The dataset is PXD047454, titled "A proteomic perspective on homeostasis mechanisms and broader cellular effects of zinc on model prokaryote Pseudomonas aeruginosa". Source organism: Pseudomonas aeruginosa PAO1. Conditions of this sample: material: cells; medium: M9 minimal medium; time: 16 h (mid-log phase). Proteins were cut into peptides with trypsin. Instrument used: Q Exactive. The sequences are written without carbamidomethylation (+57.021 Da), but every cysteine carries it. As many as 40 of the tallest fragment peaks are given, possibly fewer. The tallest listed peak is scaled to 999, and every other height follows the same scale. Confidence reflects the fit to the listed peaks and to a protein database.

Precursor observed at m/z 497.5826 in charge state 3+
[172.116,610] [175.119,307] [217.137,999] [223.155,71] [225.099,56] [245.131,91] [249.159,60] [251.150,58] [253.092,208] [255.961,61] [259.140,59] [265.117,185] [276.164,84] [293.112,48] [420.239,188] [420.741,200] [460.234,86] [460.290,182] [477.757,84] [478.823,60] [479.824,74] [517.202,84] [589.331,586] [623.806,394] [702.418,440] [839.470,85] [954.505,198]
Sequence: MIYEDHLEAITR
Est. probability: 99%
Elemental formula: C65H103N17O21S
Monoisotopic mass: 1489.7235 Da
Precursor mass error: +1.6 ppm
Share of listed intensity explained: 81%
Bond coverage: 8 of 11
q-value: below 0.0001
Protein: Bifunctional enzyme CysN/CysC (cysNC, O50274)
Neutral mass: 1489.726 Da
Peak annotations: y1 at 175.12; y2 at 276.16; y4 at 460.29; y5 at 589.33; y6 at 702.42; y7 at 839.47; y7²⁺ at 420.24; y8 at 954.51; y8²⁺ at 477.76; y10²⁺ at 623.81; b2 at 245.13; y2-NH3 at 259.14; a2 at 217.14; internal-HL-CO at 223.16; internal-DH-CO at 225.10; internal-HL at 251.15; internal-DH at 253.09; internal-YE-CO at 265.12; internal-YE at 293.11; y7²⁺ iso1 at 420.74